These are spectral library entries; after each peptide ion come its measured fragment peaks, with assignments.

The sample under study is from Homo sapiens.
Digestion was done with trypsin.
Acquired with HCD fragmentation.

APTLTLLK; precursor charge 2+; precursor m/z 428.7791
129.102	18	y1-H2O+
130.086	16	y1-NH3+
141.102	42	a2+
147.113	25	y1+
169.097	24	b2+
169.133	2	?
171.113	15	int(PT-CO)
181.097	7	int(PT-H2O)
187.144	16	int(TL-CO)
197.128	5	int(TL-H2O)
199.108	13	int(PT)
215.139	15	int(TL)
242.186	5	y2-H2O+
252.134	3	b3-H2O+
260.197	23	y2+
270.145	4	b3+
294.181	7	int(PTL-H2O)
298.176	11	int(TLT-H2O)
310.212	12	int(LTL-H2O)
312.191	3	int(PTL)
314.207	3	?
316.186	8	int(TLT)
328.223	7	int(LTL)
335.728	13	y6-H2O++
340.223	3	?
341.018	3	?
359.028	5	?
368.218	4	?
373.280	12	y3+
377.218	3	?
383.268	4	?
384.254	5	y7-H2O++
385.245	4	?
393.260	84	y7++
395.228	7	?
411.260	22	?
413.238	5	int(PTLT)
413.313	3	?
421.242	3	?
439.253	3	?
441.306	4	int(LTLL)
474.329	32	y4+
490.302	5	?
492.281	3	?
496.349	3	?
498.326	3	?
506.333	4	?
508.313	10	?
514.361	3	?
524.343	9	?
526.324	6	int(PTLTL)
542.357	4	?
569.403	4	y5-H2O+
587.413	44	y5+
611.411	2	?
621.398	4	?
627.407	6	?
639.408	3	int(PTLTLL)
670.448	9	y6-H2O+
688.460	100	y6+
698.445	19	?
767.503	3	y7-H2O+
769.478	5	?
785.514	12	y7+
Est. probability: 99%

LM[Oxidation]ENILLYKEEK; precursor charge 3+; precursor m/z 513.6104
129.103	45	y1-H2O+
130.087	13	y1-NH3+
136.076	19	imm(Y)
147.113	17	y1+
169.134	8	?
175.120	6	?
180.102	100	?
187.108	7	?
197.129	19	b2-CH4SO+
199.181	9	int(IL-CO)
200.140	8	int(NI-CO)
226.083	14	int(EN-H2O)
227.176	7	int(IL)
228.135	6	int(NI)
240.135	15	?
244.094	27	int(EN)
249.161	5	?
258.146	31	y2-H2O+
261.128	19	b2+
276.156	22	y2+
277.086	12	int(M[Oxidation]E)
292.167	19	int(YK)
311.172	13	?
314.172	9	?
322.188	9	?
327.132	6	?
339.167	17	int(ENI-H2O)
341.220	6	int(NIL)
357.178	14	int(ENI)
369.179	6	?
387.189	35	y3-H2O+
390.169	5	b3+
391.129	14	int(M[Oxidation]EN)
403.200	5	int(YKE-H2O)
405.197	19	y3+
421.209	8	int(YKE)
440.216	11	b4-CH4SO+
452.252	12	?
476.219	9	a4+
504.214	33	b4+
515.285	9	y4-H2O+
516.285	9	?
533.296	29	y4+
550.253	7	int(YKEE)
553.299	21	b5-CH4SO+
572.279	6	?
589.302	9	a5+
600.268	10	b5-NH3+
617.297	33	b5+
630.848	7	y10-H2O++
639.852	8	y10++
647.382	6	?
663.336	11	?
666.386	12	b6-CH4SO+
678.349	10	y5-H2O+
681.362	7	?
696.358	64	y5+
713.361	13	?
730.381	6	b6+
786.488	6	?
809.443	65	y6+
922.527	40	y7+
1035.615	8	y8+
1149.657	5	y9+
Est. probability: 99%

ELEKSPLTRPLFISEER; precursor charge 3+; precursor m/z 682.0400
112.835	7	?
115.087	4	?
120.081	5	imm(F)
129.102	33	?
145.068	8	?
147.047	100	?
149.045	9	?
165.091	4	?
167.055	4	?
173.128	4	?
175.119	19	y1+
183.149	5	?
189.094	5	?
191.073	47	?
192.460	4	?
197.128	19	?
199.181	7	?
215.138	36	a2+
218.150	4	?
221.084	22	?
225.043	28	?
227.021	5	?
230.718	4	?
231.667	6	?
233.128	22	?
235.099	21	?
239.094	28	?
240.134	29	?
243.132	5	b2+
295.105	11	?
299.062	28	?
304.131	5	?
304.160	39	y2+
304.843	5	?
307.387	5	?
313.023	5	?
369.122	5	?
385.256	18	?
451.338	5	?
553.342	10	?
568.287	17	?
670.373	6	?
676.034	7	precursor-H2O+++
676.371	40	precursor-NH3+++
729.410	81	y12++
763.910	6	y13-H2O++
764.423	10	?
772.926	65	y13++
773.425	68	y13++ isotope
780.399	7	y6+
802.427	24	?
824.756	6	?
836.973	24	y14++
837.476	38	y14++ isotope
874.462	6	?
875.446	10	?
901.493	10	y15++
901.998	21	y15++ isotope
990.518	9	y8+
991.534	7	?
1038.488	6	?
1090.529	8	?
1110.373	7	?
1566.521	7	?
Est. probability: 99%

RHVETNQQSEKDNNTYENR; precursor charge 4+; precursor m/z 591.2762
129.103	7	?
136.076	16	imm(Y)
175.120	7	y1+
216.099	6	int(TN)
237.122	4	?
261.643	9	b4++
272.136	6	y2-NH3+
289.163	40	y2+
291.138	5	y4++
294.168	20	b2+
303.162	6	b5-H2O++
312.168	5	b5++
327.130	6	?
360.184	8	b6-H2O++
365.242	5	a3+
369.189	13	b6++
377.702	13	?
393.236	26	b3+
400.195	5	y3-H2O+
418.206	54	y3+
424.707	6	b7-NH3++
433.219	29	b7++
438.163	4	?
441.731	7	?
488.735	8	b8-NH3++
497.248	15	b8++
522.280	37	b4+
536.909	5	?
577.266	6	y9++
578.260	4	?
578.509	9	?
581.269	100	y4+
582.518	4	?
582.765	12	?
583.016	9	?
586.773	4	precursor-H2O++++
587.022	6	precursor-NH3++++
587.271	7	precursor-NH3++++ isotope
587.522	6	precursor-NH3++++ 2nd isotope
605.318	8	b5-H2O+
623.329	16	b5+
676.296	6	y11-H2O++
676.795	12	y11-NH3++
682.317	28	y5+
685.304	39	y11++
720.357	5	?
731.818	6	?
737.372	32	b6+
740.326	9	y12-H2O++
740.823	19	y12-NH3++
749.331	9	y12++
749.836	10	y12++ isotope
783.867	4	b13++
784.372	5	b13++ isotope
796.348	8	?
804.860	6	?
823.863	4	?
832.381	5	b14-NH3++
840.890	8	b14++
865.431	10	b7+
882.904	6	b15-NH3++
891.413	4	b15++
910.407	6	y7+
1025.427	7	y8+
Est. probability: 99%

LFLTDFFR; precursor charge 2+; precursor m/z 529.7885
110.072	7	?
115.087	1	?
116.071	1	?
120.081	100	imm(F)
129.103	10	?
130.065	1	?
130.087	2	?
136.077	2	?
143.118	7	?
145.098	10	?
147.113	4	?
157.134	7	?
158.093	5	y1-NH3+
159.092	5	?
173.093	6	?
175.119	18	y1+
183.113	2	?
183.150	1	?
185.129	2	?
185.165	5	?
187.144	2	int(LT-CO)
190.099	2	?
197.129	2	int(LT-H2O)
201.124	2	?
205.888	1	?
213.159	2	?
215.140	3	int(LT)
227.140	1	?
233.165	93	a2+
235.109	6	?
236.202	1	?
261.160	32	b2+
267.150	5	int(FF-CO)
295.144	1	int(FF)
305.163	5	y2-NH3+
322.188	3	y2+
328.187	2	?
330.169	2	int(LTD)
362.210	1	int(FLT)
364.151	2	int(TDF)
378.867	1	?
416.297	2	?
446.337	3	?
452.230	3	y3-NH3+
469.257	41	y3+
477.239	5	int(FLTD)
558.930	1	?
567.267	1	?
579.327	5	?
580.361	2	?
584.284	15	y4+
619.146	1	?
634.328	2	?
685.332	41	y5+
688.280	1	?
726.388	2	?
780.406	7	y6-H2O+
781.396	3	y6-NH3+
798.417	79	y6+
823.435	2	?
824.438	7	?
927.482	2	y7-H2O+
937.525	2	?
945.482	13	y7+
Est. probability: 99%